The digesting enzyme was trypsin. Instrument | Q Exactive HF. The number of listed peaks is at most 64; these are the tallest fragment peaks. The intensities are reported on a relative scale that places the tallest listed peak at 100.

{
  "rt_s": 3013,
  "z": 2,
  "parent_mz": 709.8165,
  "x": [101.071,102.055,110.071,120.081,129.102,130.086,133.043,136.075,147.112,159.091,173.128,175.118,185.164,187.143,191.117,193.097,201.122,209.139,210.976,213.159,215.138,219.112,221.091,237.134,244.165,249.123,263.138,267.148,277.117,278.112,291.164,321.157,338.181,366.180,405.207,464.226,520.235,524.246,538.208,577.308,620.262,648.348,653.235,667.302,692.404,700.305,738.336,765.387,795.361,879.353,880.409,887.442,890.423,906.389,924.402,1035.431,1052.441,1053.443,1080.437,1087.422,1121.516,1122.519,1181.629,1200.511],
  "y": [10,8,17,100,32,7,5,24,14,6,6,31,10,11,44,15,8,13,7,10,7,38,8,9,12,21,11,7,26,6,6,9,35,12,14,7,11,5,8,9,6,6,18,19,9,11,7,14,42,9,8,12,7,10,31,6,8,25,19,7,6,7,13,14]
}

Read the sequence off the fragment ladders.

The precursor m/z of 709.8165 at charge 2+ translates to a neutral mass of 1417.618 Da.

y series from the C-terminal end, starting value H2O + H+ (19.018):
y1 147.112: +128.094 = K
y3 291.164: +144.052 = a gap (could be G + S, in either order)
y4 405.207: +114.043 = N
y5 520.235: +115.028 = D
y6 667.302: +147.067 = F
y7 738.336: +71.034 = A
y8 795.361: +57.025 = G
y9 924.402: +129.041 = E
y10 1053.443: +129.041 = E
y11 1200.511: +147.068 = F
How far from the last y ion to MH+? 218.11 = a gap (could be A + F, in either order)

Take a proton (1.007) as the start and read the b series from the N-terminus:
b2 219.112: +218.105 = a gap (could be A + F, in either order)
b3 366.180: +147.068 = F

Result: <gap 218.105>FEEGAFDN<gap 144.052>K, incomplete where a mass is shown.

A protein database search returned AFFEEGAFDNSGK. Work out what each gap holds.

Gap 218.105 -> AF (218.106)
Gap 144.052 -> SG (144.053)
Peptide mass: 1417.615 Da (calculated).

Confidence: 99%
Fragment ions:
120.08 → imm. F
191.12 → a_2
795.36 → y_8
219.11 → b_2
338.18 → a_3
129.10 → y_1-H2O
924.40 → y_9
277.12 → int(FE)
1053.44 → y_10
249.12 → int(FE-CO)
667.30 → y_6
1200.51 → y_11
405.21 → y_4
147.11 → y_1
366.18 → b_3
520.24 → y_5
906.39 → y_9-H2O
102.06 → imm. E
738.34 → y_7
130.09 → y_1-NH3
1035.43 → y_10-H2O
291.16 → y_3